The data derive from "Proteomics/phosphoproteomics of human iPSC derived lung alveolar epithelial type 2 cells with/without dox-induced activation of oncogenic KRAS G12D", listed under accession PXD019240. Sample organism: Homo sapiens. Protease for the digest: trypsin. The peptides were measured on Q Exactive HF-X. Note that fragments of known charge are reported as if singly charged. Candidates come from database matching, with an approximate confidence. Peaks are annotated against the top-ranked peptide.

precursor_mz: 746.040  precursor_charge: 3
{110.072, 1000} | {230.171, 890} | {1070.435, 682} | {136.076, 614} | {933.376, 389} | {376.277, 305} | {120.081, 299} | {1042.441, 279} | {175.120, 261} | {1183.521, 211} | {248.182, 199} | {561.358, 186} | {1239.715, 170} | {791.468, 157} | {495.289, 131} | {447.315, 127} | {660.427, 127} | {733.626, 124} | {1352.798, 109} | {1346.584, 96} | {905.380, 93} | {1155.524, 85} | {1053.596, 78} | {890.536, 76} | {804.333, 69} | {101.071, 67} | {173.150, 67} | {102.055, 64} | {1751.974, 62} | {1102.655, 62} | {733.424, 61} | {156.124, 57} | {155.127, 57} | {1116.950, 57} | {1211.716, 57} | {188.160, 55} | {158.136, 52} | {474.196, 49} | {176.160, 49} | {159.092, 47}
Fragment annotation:
102.055,imm(E)
110.072,imm(H)
136.076,imm(Y)
230.171,whole tag
376.277,y1
447.315,y2
474.196,b4
561.358,y3
660.427,y4
791.468,y5
804.333,b7
890.536,y6
905.380,a8
933.376,b8
1042.441,a9
1053.596,y7
1070.435,b9
1155.524,a10
1183.521,b10
1346.584,b11
Peptide call: DRSDC(cam)LGEHLYVMVNAK(tmt) (prob. 0.99)
PTMs: carbamidomethylation on C5 and a TMT 6/10/11-plex tag on K17
Calculated mass: 2235.0979 Da
Backbone bonds with an ion: 11 of 16
From protein: Methylosome subunit pICln (CLNS1A, P54105)
Position in protein: 69-85
Residues the ladder does not order: D1-D4, C5-G7